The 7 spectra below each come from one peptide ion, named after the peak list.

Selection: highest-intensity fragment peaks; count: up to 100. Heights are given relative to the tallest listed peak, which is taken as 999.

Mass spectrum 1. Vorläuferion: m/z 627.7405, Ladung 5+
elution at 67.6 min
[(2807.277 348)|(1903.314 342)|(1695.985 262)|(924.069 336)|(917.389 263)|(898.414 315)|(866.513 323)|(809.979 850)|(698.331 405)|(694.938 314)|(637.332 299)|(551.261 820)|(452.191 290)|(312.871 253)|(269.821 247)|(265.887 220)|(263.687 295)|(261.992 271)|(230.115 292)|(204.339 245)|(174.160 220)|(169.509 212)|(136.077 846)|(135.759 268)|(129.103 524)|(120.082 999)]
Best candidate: GHAADVFEAYTQLLTEMVLRLPYQIKK (probable)
PTMs: none
Theoretical neutral mass: 3133.6634 Da
Labelled peaks: 120.082: imm(F); 129.103: y1-H2O+; 136.077: imm(Y); 230.115: internal-TQ; 452.191: b5+; 551.261: b6+; 694.938: y11++; 698.331: b7+; 809.979: y13++; 866.513: y14++; 898.414: b9+

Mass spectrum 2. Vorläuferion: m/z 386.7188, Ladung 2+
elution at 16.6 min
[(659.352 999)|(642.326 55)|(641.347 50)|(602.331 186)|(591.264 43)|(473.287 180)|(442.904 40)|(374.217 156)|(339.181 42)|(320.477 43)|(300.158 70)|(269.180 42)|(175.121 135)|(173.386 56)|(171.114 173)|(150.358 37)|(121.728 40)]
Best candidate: IGEVAQR (secure)
PTMs: none
Theoretical neutral mass: 771.4239 Da
Labelled peaks: 171.114: b2+; 175.121: y1+; 300.158: b3+; 374.217: y3+; 473.287: y4+; 602.331: y5+; 641.347: y6-H2O+; 642.326: y6-NH3+; 659.352: y6+

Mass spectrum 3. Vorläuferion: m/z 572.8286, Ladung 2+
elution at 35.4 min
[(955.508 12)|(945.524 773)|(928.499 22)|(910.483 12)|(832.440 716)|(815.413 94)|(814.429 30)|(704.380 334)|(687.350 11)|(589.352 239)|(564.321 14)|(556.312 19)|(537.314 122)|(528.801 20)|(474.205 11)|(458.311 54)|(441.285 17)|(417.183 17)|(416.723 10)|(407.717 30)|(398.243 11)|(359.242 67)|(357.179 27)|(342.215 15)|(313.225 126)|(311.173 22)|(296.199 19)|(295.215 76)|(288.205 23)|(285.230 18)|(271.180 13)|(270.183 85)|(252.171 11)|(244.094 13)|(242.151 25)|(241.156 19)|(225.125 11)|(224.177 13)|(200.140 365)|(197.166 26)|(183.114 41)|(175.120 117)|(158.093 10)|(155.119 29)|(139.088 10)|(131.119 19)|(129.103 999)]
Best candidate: AKIQDMVAIR (secure)
PTMs: none
Theoretical neutral mass: 1143.6434 Da
Labelled peaks: 158.093: y1-NH3+; 175.120: y1+; 183.114: b2-NH3+; 200.140: b2+; 242.151: internal-IQ; 244.094: internal-QD; 271.180: y2-NH3+; 285.230: a3+; 288.205: y2+; 295.215: b3-H2O+; 296.199: b3-NH3+; 313.225: b3+; 342.215: y3-NH3+; 357.179: internal-IQD; 359.242: y3+; 407.717: y7-H2O++; 416.723: y7++; 417.183: internal-DMVA; 441.285: b4+; 458.311: y4+; 474.205: internal-QDMV; 528.801: y9-NH3++; 537.314: y9++; 556.312: b5+; 564.321: p-NH3++; 589.352: y5+; 687.350: b6+; 704.380: y6+; 814.429: y7-H2O+; 815.413: y7-NH3+; 832.440: y7+; 928.499: y8-NH3+; 945.524: y8+

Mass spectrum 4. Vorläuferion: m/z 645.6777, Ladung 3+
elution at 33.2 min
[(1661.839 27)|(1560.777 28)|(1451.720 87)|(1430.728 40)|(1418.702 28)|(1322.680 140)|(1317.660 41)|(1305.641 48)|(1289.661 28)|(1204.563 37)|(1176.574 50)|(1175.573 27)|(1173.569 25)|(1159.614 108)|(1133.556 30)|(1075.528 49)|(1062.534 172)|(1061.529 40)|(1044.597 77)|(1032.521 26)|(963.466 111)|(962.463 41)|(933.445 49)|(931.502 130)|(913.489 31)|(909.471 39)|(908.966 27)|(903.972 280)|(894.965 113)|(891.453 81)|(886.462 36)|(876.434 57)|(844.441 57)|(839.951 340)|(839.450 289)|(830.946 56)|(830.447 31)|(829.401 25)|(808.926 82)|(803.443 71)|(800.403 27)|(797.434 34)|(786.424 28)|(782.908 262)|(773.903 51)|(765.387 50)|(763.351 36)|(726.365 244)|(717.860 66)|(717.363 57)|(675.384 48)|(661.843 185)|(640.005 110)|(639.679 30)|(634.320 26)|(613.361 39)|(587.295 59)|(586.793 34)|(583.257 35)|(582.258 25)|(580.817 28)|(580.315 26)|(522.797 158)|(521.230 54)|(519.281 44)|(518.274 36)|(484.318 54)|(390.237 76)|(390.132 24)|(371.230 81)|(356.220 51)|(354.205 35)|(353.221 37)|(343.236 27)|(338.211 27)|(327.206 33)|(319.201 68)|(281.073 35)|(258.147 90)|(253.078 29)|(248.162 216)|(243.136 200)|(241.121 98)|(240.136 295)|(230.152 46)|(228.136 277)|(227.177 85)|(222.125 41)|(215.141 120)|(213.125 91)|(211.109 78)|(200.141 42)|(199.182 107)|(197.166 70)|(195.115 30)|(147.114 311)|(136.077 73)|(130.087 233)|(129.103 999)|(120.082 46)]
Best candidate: KELLEYDLQQREAATK (secure)
PTMs: none
Theoretical neutral mass: 1934.0109 Da
Labelled peaks: 129.103: y1-H2O+; 130.087: y1-NH3+; 136.077: imm(Y); 147.114: y1+; 199.182: internal-LL-CO; 215.141: internal-EL-CO; 227.177: internal-LL; 230.152: a2+; 240.136: b2-H2O+; 241.121: b2-NH3+; 243.136: internal-EL; 248.162: y2+; 258.147: b2+; 319.201: y3+; 338.211: internal-ELL-H2O; 343.236: a3+; 353.221: b3-H2O+; 354.205: b3-NH3+; 356.220: internal-ELL; 371.230: b3+; 390.237: y4+; 484.318: b4+; 519.281: y5+; 521.230: internal-LEYD; 522.797: y9++; 580.315: y10++; 580.817: y10++ iso1; 613.361: b5+; 639.679: p-H2O+++; 640.005: p-NH3+++; 661.843: y11++; 675.384: y6+; 717.363: y12-H2O++; 717.860: y12-H2O++ iso1; 726.365: y12++; 773.903: y13-H2O++; 782.908: y13++; 786.424: y7-NH3+; 800.403: b13-NH3++; 803.443: y7+; 808.926: b13++; 830.447: y14-H2O++; 830.946: y14-H2O++ iso1; 839.450: y14++; 839.951: y14++ iso1; 844.441: b14++; 886.462: b15-NH3++; 891.453: b7+; 894.965: b15++; 903.972: y15++; 913.489: y8-H2O+; 931.502: y8+; 1044.597: y9+; 1159.614: y10+; 1305.641: y11-NH3+; 1322.680: y11+; 1451.720: y12+

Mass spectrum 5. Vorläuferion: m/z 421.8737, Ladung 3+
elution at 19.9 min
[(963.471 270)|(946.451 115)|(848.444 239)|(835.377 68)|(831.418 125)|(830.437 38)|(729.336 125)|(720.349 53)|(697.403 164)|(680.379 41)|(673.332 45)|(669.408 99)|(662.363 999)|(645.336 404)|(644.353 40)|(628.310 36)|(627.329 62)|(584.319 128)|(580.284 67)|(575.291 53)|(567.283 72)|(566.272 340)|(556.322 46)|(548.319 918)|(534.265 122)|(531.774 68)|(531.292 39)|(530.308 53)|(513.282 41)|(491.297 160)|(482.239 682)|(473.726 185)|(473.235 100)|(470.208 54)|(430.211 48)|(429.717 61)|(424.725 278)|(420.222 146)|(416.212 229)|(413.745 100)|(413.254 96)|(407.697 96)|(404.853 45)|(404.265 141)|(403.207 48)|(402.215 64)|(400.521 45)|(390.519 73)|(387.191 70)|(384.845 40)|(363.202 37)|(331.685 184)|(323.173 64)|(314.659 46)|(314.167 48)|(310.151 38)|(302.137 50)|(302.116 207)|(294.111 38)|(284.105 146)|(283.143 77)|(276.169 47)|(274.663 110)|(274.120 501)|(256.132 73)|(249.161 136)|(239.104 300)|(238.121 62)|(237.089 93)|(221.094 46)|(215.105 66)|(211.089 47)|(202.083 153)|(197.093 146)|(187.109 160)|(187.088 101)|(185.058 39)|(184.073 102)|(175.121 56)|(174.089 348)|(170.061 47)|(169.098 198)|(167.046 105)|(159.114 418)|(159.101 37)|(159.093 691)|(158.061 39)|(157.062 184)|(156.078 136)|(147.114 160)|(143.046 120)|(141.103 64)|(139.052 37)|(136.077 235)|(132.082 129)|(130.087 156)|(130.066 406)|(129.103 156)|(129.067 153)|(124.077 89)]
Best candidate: NSVDWNGSTRK (secure)
PTMs: none
Theoretical neutral mass: 1262.6004 Da
Labelled peaks: 129.103: y1-H2O+; 130.087: y1-NH3+; 147.114: y1+; 159.093: imm(W); 159.114: internal-SV-CO; 169.098: internal-SV-H2O; 174.089: a2+; 184.073: b2-H2O+; 185.058: b2-NH3+; 187.109: internal-SV; 202.083: b2+; 215.105: internal-VD; 274.120: internal-DW-CO; 274.663: y5++; 283.143: b3-H2O+; 302.116: internal-DW; 302.137: internal-SVD; 323.173: y6-NH3++; 331.685: y6++; 402.215: internal-GSTR; 404.265: y3+; 416.212: y7-NH3++; 424.725: y7++; 473.235: y8-H2O++; 473.726: y8-NH3++; 482.239: y8++; 491.297: y4+; 530.308: y5-H2O+; 531.292: y5-NH3+; 531.774: y9++; 548.319: y5+; 575.291: y10++; 644.353: y6-H2O+; 645.336: y6-NH3+; 662.363: y6+; 830.437: y7-H2O+; 831.418: y7-NH3+; 848.444: y7+; 946.451: y8-NH3+; 963.471: y8+

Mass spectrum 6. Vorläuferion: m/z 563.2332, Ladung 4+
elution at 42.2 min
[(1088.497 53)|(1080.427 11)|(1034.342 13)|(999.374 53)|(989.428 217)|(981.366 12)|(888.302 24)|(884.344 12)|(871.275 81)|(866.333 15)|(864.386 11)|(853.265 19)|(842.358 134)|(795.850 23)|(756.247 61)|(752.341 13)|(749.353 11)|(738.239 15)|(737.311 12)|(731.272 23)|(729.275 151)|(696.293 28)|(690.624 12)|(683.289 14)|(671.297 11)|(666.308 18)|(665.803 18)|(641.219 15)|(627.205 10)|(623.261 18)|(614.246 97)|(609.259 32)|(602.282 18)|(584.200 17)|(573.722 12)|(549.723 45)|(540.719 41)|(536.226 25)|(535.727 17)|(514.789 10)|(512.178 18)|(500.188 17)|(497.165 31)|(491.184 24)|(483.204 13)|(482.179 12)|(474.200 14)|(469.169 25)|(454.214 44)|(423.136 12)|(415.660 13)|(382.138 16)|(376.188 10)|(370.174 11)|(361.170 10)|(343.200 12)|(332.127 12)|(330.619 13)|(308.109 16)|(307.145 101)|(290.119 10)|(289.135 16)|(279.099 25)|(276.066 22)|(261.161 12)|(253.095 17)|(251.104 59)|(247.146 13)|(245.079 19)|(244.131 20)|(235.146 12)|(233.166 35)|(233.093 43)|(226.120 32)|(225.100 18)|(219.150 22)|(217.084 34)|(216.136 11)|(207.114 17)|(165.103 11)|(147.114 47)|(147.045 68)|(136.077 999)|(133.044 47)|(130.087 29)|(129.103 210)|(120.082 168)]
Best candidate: YDEDHSGDDKVFLDC(cam)FC(cam)K (secure)
PTMs: carbamidomethylation on C15 and carbamidomethylation on C17
Theoretical neutral mass: 2248.9041 Da
Labelled peaks: 120.082: imm(F); 129.103: y1-H2O+; 130.087: y1-NH3+; 133.044: imm(C(cam)); 136.077: imm(Y); 147.114: y1+; 216.136: internal-DK-CO; 217.084: internal-DE-CO; 219.150: internal-VF-CO; 225.100: internal-HS; 233.166: internal-FL-CO; 244.131: internal-DK; 245.079: internal-DE; 247.146: internal-VF; 251.104: a2+; 253.095: internal-DH; 261.161: internal-FL; 276.066: internal-DC(cam); 279.099: b2+; 289.135: y2-H2O+; 290.119: y2-NH3+; 307.145: y2+; 308.109: internal-C(cam)F; 330.619: b5++; 343.200: internal-DKV; 376.188: internal-FLD; 382.138: internal-EDH; 423.136: internal-DC(cam)F; 454.214: y3+; 469.169: internal-EDHS; 497.165: internal-DEDH; 614.246: y4+; 666.308: y10++; 696.293: y17+++; 729.275: y5+; 752.341: y12++; 795.850: y13++; 842.358: y6+; 864.386: y14++; 989.428: y7+; 1034.342: b9+; 1088.497: y8+

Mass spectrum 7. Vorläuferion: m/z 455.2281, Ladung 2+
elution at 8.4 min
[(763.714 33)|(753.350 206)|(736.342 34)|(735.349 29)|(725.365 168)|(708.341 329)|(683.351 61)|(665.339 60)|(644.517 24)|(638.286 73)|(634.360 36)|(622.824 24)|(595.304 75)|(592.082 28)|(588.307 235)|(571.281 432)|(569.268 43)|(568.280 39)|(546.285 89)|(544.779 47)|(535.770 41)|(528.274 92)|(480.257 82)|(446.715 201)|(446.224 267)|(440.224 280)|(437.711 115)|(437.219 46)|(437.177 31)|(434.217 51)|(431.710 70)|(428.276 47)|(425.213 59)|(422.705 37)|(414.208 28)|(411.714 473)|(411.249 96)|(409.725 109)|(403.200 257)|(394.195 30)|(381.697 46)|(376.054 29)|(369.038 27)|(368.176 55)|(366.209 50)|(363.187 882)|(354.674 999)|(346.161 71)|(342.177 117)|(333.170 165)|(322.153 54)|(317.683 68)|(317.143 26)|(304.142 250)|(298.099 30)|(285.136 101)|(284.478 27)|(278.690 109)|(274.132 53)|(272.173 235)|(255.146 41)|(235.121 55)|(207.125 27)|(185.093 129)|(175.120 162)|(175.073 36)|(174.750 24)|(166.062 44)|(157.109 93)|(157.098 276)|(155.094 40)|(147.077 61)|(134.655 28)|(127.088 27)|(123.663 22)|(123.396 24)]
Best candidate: SPHC(cam)RPR (secure)
PTMs: carbamidomethylation on C4
Theoretical neutral mass: 908.4399 Da
Labelled peaks: 157.098: a2+; 157.109: y1-H2O+; 175.120: y1+; 185.093: b2+; 207.125: internal-PH-CO; 235.121: internal-PH; 255.146: y2-NH3+; 272.173: y2+; 298.099: internal-HC(cam); 304.142: b3-H2O+; 317.143: internal-C(cam)R; 322.153: b3+; 354.674: y5-NH3++; 363.187: y5++; 368.176: b6++; 403.200: y6-NH3++; 411.249: y3-NH3+; 411.714: y6++; 428.276: y3+; 446.224: p-H2O++; 446.715: p-NH3++; 571.281: y4-NH3+; 588.307: y4+; 638.286: b5+; 708.341: y5-NH3+; 725.365: y5+

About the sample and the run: The sample was digested using trypsin. The mass spectrometer used was Orbitrap Exploris 480, with HCD as the fragmentation method.